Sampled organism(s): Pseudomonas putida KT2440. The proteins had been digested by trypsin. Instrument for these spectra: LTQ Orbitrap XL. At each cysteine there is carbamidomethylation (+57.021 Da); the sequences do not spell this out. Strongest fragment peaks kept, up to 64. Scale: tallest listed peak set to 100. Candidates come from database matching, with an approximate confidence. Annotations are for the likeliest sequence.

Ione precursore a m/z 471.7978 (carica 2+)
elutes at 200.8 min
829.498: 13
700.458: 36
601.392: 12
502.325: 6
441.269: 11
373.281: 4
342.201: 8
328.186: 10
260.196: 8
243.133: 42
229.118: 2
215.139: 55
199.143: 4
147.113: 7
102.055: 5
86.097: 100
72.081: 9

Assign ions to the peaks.
147.113: y1+ +K; 260.196: y2+ +I; 373.281: y3+ +I; 601.392: y5+ +DL; 700.458: y6+ +V; 243.133: b2+ +EL; 342.201: b3+ +V; 102.055: a1+; 215.139: a2+; 229.118: internal DL; 328.186: internal LVD; 441.269: internal LVDL; 72.081: imm. V; 86.097: imm. L/I

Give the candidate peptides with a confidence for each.
ELVDLIIK (0.95)

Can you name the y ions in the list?
y1, y2, y3, y5 and y6.

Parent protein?
ATP-binding protein (BGP84_09875, A0A2S3X3A0), residues 579 to 586.

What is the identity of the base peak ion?
The signal at m/z 86.097 is annotated imm. L/I: the immonium ion of leucine or isoleucine.

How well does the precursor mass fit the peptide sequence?
The theoretical value, m/z 471.7971, yields a relative error of +1.4 ppm.